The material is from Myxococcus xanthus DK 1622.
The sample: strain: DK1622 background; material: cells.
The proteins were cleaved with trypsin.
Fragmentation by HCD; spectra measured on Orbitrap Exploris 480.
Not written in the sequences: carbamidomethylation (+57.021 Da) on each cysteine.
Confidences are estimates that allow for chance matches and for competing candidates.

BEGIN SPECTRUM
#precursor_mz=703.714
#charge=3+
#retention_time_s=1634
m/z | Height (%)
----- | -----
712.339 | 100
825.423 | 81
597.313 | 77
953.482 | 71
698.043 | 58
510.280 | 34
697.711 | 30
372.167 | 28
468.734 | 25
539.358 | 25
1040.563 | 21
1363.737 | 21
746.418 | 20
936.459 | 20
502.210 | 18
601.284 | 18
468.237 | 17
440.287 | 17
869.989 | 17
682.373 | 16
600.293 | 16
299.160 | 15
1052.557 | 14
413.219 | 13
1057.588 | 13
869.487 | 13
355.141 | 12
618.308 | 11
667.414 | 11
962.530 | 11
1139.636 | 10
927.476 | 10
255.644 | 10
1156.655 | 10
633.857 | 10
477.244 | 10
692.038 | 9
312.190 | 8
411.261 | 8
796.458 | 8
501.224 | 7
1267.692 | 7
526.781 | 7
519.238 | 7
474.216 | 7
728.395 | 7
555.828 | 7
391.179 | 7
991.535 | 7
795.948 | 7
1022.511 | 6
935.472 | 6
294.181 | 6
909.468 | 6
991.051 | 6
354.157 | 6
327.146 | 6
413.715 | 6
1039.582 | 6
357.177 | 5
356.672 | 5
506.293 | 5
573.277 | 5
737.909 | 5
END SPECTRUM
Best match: QGWFVKPTLVQLDSPTHR
Probability correct: 99%
Bond coverage: 11 of 17
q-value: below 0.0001
Neutral mass: 2108.120 Da
Order taken from the database: Q1-G2, P7-L9, P15-R18
Matched peaks: 712.339 y6, 825.423 y7, 597.313 y5, 953.482 y8, 698.043 p-NH3+++, 510.280 y4, 697.711 p-H2O+++, 372.167 b3, 468.734 y8-NH3++, 1040.563 b9-NH3, 1363.737 y12, 746.418 y13++, 936.459 y8-NH3, 502.210 b4-NH3, 601.284 b5-NH3, 468.237 y8-H2O++, 440.287 int(KPTL), 869.989 y15++ M+1, 682.373 y12++, 600.293 b5-H2O, 299.160 y5++, 1052.557 y9, 1057.588 b9, 869.487 y15++, 355.141 b3-NH3, 618.308 b5, 962.530 y16++, 1139.636 b10-NH3, 927.476 b8-NH3, 255.644 y4++, 1156.655 b10, 633.857 b11-H2O++, 477.244 y8++, 312.190 int(PTL), 411.261 int(PTLV), 501.224 b4-H2O, 1267.692 b11-NH3, 526.781 y9++, 519.238 b4, 728.395 b6-H2O, 391.179 int(GWF), 795.948 y14++, 935.472 y8-H2O, 294.181 int(PTL-H2O), 354.157 b3-H2O, 413.715 b7-NH3++, 1039.582 b9-H2O, 357.177 int(QLD), 356.672 y6++, 737.909 y13-NH3++